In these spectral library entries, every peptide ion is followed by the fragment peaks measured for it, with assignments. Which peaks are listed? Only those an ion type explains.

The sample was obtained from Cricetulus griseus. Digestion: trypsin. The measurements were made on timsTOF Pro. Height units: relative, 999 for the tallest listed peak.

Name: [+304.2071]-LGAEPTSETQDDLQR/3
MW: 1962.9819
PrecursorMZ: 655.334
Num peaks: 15
175.120 291 y1
416.261 102 y3
418.296 145 b1
475.319 249 b2
518.368 129 a3
531.289 155 y4
546.357 464 b3
646.311 213 y5
647.401 274 a4
675.397 999 b4
757.346 210 y6-NH3
774.374 130 y6
875.418 382 y7
1004.459 70 y8
1091.498 229 y9
Confidence: very high

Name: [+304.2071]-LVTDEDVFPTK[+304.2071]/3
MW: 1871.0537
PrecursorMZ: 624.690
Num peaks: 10
120.082 999 immonium F
418.302 326 b1
451.318 166 y1
517.364 176 b2
552.367 411 y2
649.417 705 y3
733.442 241 b4
796.491 73 y4
862.488 125 b5
977.508 860 b6
Confidence: very high

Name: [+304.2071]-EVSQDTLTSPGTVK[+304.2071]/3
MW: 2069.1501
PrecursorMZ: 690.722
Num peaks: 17
406.266 105 a1
434.259 377 b1
451.318 410 y1
505.328 181 a2
533.324 569 b2
550.387 156 y2
602.341 130 b3-H2O
620.353 630 b3
651.438 294 y3
708.451 423 y4
720.418 121 a4
748.408 314 b4
805.508 978 y5
863.439 999 b5
892.530 213 y6
936.498 128 a6
964.493 628 b6
Confidence: very high